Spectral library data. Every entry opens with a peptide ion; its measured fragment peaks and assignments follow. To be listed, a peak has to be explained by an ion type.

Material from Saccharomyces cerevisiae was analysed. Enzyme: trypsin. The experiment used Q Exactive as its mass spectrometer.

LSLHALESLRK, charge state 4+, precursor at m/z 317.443
102.055, 0.221 (Imm-E)
110.071, 0.735 (Imm-H)
129.102, 0.141 (y(1)-H2O)
130.086, 0.095 (y(1)-NH3)
147.112, 0.119 (y(1))
173.128, 1.000 (a(2))
181.108, 0.137 (int. HA-CO)
201.122, 0.116 (b(2))
209.102, 0.401 (int. HA)
252.168, 0.154 (y(4)²⁺)
303.213, 0.116 (y(2))
322.185, 0.131 (int. LHA)
338.181, 0.198 (int. SLH)
408.748, 0.095 (y(7)²⁺)
409.216, 0.148 (int. SLHA)
416.296, 0.241 (y(3))
477.277, 0.322 (y(8)²⁺)
503.329, 0.503 (y(4))
632.368, 0.308 (y(5))
745.454, 0.285 (y(6))
816.491, 0.182 (y(7))
Confidence: 99%

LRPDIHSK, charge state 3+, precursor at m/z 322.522
70.066, 0.136 (Imm-P)
84.081, 0.152 (Imm-K-NH3)
86.097, 1.000 (Imm-L/I)
88.040, 0.040 (Imm-D)
110.071, 0.198 (Imm-H)
129.102, 0.076 (y(1)-H2O)
147.113, 0.020 (y(1))
175.118, 0.141 (b(3)-H2O²⁺)
186.104, 0.042 (y(3)²⁺)
225.098, 0.050 (int. HS)
234.144, 0.046 (y(2))
242.646, 0.048 (y(4)²⁺)
253.165, 0.101 (b(2)-NH3)
270.191, 0.048 (b(2))
371.202, 0.064 (y(3))
482.270, 0.204 (b(4))
Confidence: 99%

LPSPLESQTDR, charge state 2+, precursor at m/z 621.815
86.097, 0.985 (Imm-L/I)
157.097, 0.252 (int. PS-CO)
175.118, 0.557 (y(1))
183.148, 0.454 (a(2))
185.091, 0.738 (int. PS)
211.144, 0.428 (b(2))
280.164, 0.518 (b(3)-H2O)
298.175, 0.694 (b(3))
473.235, 0.601 (y(8)²⁺)
565.275, 0.248 (y(10)²⁺)
606.281, 0.301 (y(5))
735.325, 0.512 (y(6))
848.403, 0.297 (y(7))
945.463, 1.000 (y(8))
1032.497, 0.683 (y(9))
1129.544, 0.099 (y(10))
Confidence: 90%